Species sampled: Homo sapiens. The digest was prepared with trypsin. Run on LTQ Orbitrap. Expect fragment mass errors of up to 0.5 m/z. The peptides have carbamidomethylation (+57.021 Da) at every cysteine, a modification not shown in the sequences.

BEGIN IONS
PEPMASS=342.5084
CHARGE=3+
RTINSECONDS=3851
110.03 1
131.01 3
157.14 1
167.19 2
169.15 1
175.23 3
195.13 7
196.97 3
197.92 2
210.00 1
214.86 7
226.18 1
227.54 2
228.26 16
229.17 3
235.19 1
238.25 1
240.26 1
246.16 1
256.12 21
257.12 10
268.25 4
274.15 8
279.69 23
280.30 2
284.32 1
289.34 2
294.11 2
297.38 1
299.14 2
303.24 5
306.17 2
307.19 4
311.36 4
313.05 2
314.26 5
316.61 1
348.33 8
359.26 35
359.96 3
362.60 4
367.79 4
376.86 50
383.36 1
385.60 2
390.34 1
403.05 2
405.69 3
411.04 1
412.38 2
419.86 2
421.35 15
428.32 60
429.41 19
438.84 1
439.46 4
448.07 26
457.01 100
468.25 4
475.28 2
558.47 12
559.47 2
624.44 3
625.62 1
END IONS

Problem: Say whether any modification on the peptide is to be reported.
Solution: Modifications to report: none.

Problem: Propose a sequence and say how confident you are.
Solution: LCGHHFVR
Confidence: almost certain

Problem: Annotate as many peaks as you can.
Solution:
- y1+, 175.23
- y3+, 421.35
- y4+, 558.47
- y4++, 279.69
- y5++, 348.33
- y7++, 457.01
- b4+, 468.25
- b2-H2O+ or y2-H2O+, 256.12
- y2+ or b2+, 274.15
- y6++ or b6++, 376.86
- y4+ iso1, 559.47

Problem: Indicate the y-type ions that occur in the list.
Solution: y1, y3, y4, y5 and y7.

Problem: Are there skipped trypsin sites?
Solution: It has none.

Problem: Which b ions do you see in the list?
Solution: b4.